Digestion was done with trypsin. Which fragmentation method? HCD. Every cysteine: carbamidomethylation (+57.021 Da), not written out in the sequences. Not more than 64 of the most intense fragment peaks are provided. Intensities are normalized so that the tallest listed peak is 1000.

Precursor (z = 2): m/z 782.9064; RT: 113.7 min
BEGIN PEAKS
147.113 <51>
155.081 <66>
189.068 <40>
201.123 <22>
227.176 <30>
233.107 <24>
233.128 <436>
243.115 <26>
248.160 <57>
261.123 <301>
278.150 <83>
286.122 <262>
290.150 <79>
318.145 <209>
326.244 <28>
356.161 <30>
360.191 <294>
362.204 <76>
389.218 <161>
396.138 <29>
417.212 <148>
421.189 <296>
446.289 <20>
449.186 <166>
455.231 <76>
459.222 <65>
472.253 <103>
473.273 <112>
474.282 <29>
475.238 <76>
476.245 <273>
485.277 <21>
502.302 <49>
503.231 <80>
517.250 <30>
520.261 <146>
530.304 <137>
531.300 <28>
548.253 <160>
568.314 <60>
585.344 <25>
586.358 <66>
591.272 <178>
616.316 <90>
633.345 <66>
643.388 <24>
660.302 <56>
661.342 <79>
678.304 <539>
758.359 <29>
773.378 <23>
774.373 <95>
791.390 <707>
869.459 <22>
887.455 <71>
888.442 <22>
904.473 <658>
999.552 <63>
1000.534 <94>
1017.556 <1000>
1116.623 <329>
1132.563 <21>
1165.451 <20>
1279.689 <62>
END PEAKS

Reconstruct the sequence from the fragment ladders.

Precursor: m/z 782.9064; charge: 2+; neutral mass: 1563.798 Da.

Reading the y ions from the C-terminus, with water plus a proton (19.018) as the start:
y1 147.113: +128.095 = K
y2 248.160: +101.047 = T
y3 362.204: +114.044 = N
y4 476.245: +114.041 = N
y5 591.272: +115.027 = D
y6 678.304: +87.032 = S
y7 791.390: +113.086 = L/I
y8 904.473: +113.083 = L/I
y9 1017.556: +113.083 = L/I
y10 1116.623: +99.067 = V
y11 1279.689: +163.066 = Y
MH+ - last y ion: 285.12 = a gap of unknown composition

b ladder (N-terminus first), start = proton (1.007):
b2 189.068: +188.061 = a gap that fits G + M, or S + T (order open)
b3 286.122: +97.054 = P
b4 449.186: +163.064 = Y
b5 548.253: +99.067 = V
b6 661.342: +113.089 = L/I

Together the steps give (188.061 Da)PYVLLLSDNNTK, with each open stretch written as its mass. L is written for L/I.

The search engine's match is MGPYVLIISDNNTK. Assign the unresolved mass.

188.061 Da is MG, whose residues add up to 188.062.
Peptide mass: 1563.797 Da (calculated).

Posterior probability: 99%
Ion assignments: 1017.56 -> y(9), 791.39 -> y(7), 904.47 -> y(8), 678.30 -> y(6), 233.13 -> PY-CO internal, 1116.62 -> y(10), 261.12 -> PY internal, 421.19 -> a(4), 360.19 -> PYV internal, 476.25 -> y(4), 286.12 -> b(3), 318.15 -> GPY internal, 591.27 -> y(5), 449.19 -> b(4), 548.25 -> b(5), 417.21 -> GPYV internal, 520.26 -> a(5), 473.27 -> PYVL internal, 1000.53 -> y(9)-NH3, 661.34 -> b(6), 362.20 -> y(3), 586.36 -> PYVLI internal, 155.08 -> GP internal, 633.35 -> a(6), 459.22 -> y(4)-NH3, 999.55 -> y(9)-H2O, 1279.69 -> y(11), 248.16 -> y(2), 147.11 -> y(1), 189.07 -> b(2), 227.18 -> LI internal, 326.24 -> VLI internal, 773.38 -> y(7)-H2O, 201.12 -> IS internal